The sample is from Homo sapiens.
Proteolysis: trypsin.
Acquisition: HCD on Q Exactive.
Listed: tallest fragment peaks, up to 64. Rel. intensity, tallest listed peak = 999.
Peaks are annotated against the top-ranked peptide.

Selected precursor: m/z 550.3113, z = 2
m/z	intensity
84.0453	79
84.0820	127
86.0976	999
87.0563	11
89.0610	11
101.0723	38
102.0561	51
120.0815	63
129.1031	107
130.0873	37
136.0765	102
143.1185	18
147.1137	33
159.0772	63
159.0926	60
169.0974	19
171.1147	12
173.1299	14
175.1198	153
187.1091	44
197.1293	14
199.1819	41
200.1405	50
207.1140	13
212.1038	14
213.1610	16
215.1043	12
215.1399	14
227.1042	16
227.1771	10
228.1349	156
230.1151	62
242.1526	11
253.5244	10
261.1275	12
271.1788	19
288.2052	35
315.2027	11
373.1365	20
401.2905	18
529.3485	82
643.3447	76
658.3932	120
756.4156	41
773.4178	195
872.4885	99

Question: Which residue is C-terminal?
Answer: Arginine, symbol R.

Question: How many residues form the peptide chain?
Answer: The peptide has 11 residues.

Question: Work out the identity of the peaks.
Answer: 175.1198: y1; 288.2052: y2; 401.2905: y3; 529.3485: y5; 658.3932: y6; 773.4178: y7; 872.4885: y8; 228.1349: b3; 271.1788: y2-NH3; 87.0563: a2; 200.1405: a3; 143.1185: internal GI-CO; 171.1147: internal GI; 187.1091: internal VD-CO; 199.1819: internal LL-CO; 213.1610: internal IV; 215.1043: internal VD; 227.1771: internal LL; 242.1526: internal GAL; 373.1365: internal DEGA; 84.0453: imm E-H2O; 86.0976: imm L/I; 102.0561: imm E

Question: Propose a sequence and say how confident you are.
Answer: GGIVDEGALLR
Confidence: 99%

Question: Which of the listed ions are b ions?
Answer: b3.

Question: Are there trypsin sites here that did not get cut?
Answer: No missed cleavages.